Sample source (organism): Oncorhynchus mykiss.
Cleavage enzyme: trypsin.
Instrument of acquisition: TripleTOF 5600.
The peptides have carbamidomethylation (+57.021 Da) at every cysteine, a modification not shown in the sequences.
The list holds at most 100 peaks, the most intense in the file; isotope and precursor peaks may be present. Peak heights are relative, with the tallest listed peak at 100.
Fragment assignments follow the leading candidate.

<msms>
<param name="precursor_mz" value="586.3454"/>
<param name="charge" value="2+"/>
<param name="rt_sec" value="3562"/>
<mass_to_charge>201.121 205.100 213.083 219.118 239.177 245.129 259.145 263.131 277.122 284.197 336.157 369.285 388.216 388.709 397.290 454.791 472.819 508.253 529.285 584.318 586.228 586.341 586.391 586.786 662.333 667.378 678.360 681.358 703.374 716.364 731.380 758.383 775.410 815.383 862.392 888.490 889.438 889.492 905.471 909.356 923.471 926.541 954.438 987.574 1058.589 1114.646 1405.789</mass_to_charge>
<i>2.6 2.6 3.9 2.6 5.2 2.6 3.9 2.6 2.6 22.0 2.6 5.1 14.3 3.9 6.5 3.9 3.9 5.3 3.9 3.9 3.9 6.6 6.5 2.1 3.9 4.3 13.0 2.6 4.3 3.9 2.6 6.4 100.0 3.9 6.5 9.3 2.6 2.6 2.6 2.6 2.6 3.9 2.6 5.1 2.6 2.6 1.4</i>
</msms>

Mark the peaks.
678.360 → y_6
775.410 → y_7 +P
388.216 → y_7++
888.490 → y_8 +I
987.574 → y_9 +V
1058.589 → y_10 +A
284.197 → b_3 +LAV
259.145 → y_2-NH3
758.383 → y_7-NH3
336.157 → internal FST
889.492 → y_8 13C

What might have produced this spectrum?
- LAVIPPAFSTR 0.99

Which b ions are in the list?
b3.